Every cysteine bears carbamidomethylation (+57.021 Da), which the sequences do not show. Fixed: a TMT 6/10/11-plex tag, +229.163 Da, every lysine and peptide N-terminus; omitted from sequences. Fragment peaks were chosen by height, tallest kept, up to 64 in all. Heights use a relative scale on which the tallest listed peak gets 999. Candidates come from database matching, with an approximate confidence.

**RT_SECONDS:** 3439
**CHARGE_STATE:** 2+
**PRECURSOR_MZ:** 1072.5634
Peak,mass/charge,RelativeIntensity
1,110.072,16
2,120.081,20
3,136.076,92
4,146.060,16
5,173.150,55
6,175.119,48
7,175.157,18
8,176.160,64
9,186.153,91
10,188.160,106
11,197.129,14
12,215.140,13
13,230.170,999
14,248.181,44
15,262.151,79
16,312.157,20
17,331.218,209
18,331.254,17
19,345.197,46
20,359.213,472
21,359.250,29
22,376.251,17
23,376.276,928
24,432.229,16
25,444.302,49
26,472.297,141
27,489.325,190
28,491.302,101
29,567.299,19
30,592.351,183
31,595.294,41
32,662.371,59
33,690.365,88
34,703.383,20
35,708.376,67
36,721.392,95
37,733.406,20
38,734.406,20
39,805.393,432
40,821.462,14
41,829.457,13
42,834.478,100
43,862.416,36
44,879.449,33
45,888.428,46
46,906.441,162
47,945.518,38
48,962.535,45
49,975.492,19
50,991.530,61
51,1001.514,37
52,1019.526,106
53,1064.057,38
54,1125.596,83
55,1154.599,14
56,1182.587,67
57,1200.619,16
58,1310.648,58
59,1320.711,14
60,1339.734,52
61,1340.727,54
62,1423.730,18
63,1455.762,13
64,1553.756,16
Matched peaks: 376.28 = y1 +K | 491.30 = y2 +D | 592.35 = y3 +T | 721.39 = y4 +E | 834.48 = y5 +L | 962.54 = y6 +Q | 1125.60 = y7 +Y | 1339.73 = y9 +TL | 359.21 = b1 +E | 472.30 = b2 +L | 690.37 = b3 +W[Dioxidation] | 805.39 = b4 +D | 906.44 = b5 +T | 1019.53 = b6 +L | 1182.59 = b7 +Y | 1310.65 = b8 +Q | 1423.73 = b9 +L | 359.25 = y1-NH3 | 703.38 = y4-H2O | 945.52 = y6-NH3 | 888.43 = b5-H2O | 1001.51 = b6-H2O | 331.22 = a1 | 444.30 = a2 | 662.37 = a3 | 991.53 = a6 | 1154.60 = a7 | 1064.06 = precursor-NH3++ | 197.13 = internal TL-H2O | 215.14 = internal TL | 136.08 = immonium Y | 230.17 = tag ion | 1340.73 = y9 isotope
Possible sequences:
1. ELW[Dioxidation]DTLYQLETDK - 0.90
Mods: dioxidation on W3
Monoisotopic mass: 2143.1091 Da
Matched intensity: 80%
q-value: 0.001
Protein: Troponin T, fast skeletal muscle (Tnnt3, Q9QZ47)
Position in protein: 216-228
Species: Mus musculus
Stretches of unproven order: none

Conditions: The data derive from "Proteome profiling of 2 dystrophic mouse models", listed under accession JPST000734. Derived from Mus musculus. Sample conditions: strain: C57BL/6 background; material: tibialis anterior muscle; health: mixed: healthy and Duchenne muscular dystrophy models; time: 80 weeks of age; multiplexed genotypes: wild type, mdx, mdx52 (3 mice each); fraction: IEF fraction 01. Proteins were cut into peptides with trypsin. Data were collected with HCD fragmentation on Q Exactive.